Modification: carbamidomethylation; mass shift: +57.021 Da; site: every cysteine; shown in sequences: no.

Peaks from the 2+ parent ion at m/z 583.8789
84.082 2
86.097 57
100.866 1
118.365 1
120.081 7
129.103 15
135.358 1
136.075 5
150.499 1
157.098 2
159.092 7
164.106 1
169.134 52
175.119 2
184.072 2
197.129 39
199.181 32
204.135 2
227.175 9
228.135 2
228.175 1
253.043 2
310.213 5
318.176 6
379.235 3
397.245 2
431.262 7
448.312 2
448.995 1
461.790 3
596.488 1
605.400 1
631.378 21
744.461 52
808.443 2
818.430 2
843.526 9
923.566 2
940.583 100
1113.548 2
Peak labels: {"204.135": "y2 +GK", "318.176": "y3 +N", "431.262": "y4 +L", "631.378": "y6 +SI", "744.461": "y7 +L", "843.526": "y8 +V", "940.583": "y9 +P", "227.175": "b2 +LL", "129.103": "y1-H2O", "461.790": "y9-H2O++", "605.400": "b6-H2O", "199.181": "a2", "169.134": "int(PV-CO)", "197.129": "int(PV)", "228.135": "int(LN)", "310.213": "int(LPV)", "397.245": "int(PVLS)", "84.082": "immonium K-NH3", "86.097": "immonium L/I"}
Best match: LLPVLSILNGK (0.99)
Modified residues: none; Elemental formula: C55H99N13O14; Precursor mass error: -0.2 ppm; From protein: V-type proton ATPase subunit H (NEMVEDRAFT_v1g164874, A7S0D1); Measured neutral mass: 1165.743 Da; Order taken from the database: S6-I7, G10-K11

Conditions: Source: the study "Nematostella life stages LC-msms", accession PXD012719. In terms of species, the sample is from Nematostella vectensis. Enzymatic digestion was performed using trypsin. Mass spectrometer: Q Exactive. These are deconvoluted peaks, so an ion of higher charge, the precursor included, can appear at its 1+ m/z.